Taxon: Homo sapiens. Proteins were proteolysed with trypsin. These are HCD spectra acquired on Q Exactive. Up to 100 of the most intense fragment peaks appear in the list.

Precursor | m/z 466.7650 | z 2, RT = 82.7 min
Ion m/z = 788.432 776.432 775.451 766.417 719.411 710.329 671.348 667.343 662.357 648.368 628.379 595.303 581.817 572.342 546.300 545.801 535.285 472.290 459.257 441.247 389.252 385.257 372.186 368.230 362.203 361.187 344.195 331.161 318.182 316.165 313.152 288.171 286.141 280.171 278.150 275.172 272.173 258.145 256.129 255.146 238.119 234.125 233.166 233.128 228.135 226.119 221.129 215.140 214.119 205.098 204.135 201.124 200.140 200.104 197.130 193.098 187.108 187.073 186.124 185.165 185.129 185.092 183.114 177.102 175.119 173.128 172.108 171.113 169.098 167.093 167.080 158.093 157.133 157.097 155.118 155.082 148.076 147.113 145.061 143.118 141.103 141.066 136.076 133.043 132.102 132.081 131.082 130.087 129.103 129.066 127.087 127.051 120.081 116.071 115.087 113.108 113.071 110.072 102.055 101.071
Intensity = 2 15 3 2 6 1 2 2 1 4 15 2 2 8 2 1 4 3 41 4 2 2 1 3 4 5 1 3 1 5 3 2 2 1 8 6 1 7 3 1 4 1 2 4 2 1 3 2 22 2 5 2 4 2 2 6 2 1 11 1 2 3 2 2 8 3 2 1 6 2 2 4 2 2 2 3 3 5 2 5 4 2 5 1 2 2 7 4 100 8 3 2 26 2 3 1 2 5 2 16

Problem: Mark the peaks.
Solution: 147.113 [y1 +K]; 204.135 [y2 +G]; 275.172 [y3 +A]; 362.203 [y4 +S]; 459.257 [y5 +P]; 572.342 [y6 +L]; 719.411 [y7 +F]; 776.432 [y8 +G]; 157.097 [b1 +(+57.02)-V]; 214.119 [b2 +G]; 361.187 [b3 +F]; 130.087 [y1-17]; 187.108 [y2-17]; 258.145 [y3-17]; 344.195 [y4-18]; 441.247 [y5-18]; 221.129 [y5-18^2]; 129.103 [a1]; 186.124 [a2]; 101.071 [int(AG-28)]; 129.066 [int(AG)]; 177.102 [int(GF-28)]; 185.092 [int(PS)]; 205.098 [int(GF)]; 238.119 [int(PSA-18)]; 256.129 [int(PSA)]; 313.152 [int(PSAG)]; 318.182 [int(GFL)]; 120.081 [imm F]

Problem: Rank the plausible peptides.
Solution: (+57.02)-VGFLPSAGK (prob. 90%)

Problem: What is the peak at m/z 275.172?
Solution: Peak m/z 275.172 -> y3: the last 3 residues (AGK), charge 1+.

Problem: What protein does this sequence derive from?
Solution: Acylamino-acid-releasing enzyme (APEH, P13798), residues 435 to 443.

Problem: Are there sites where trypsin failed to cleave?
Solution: There are none.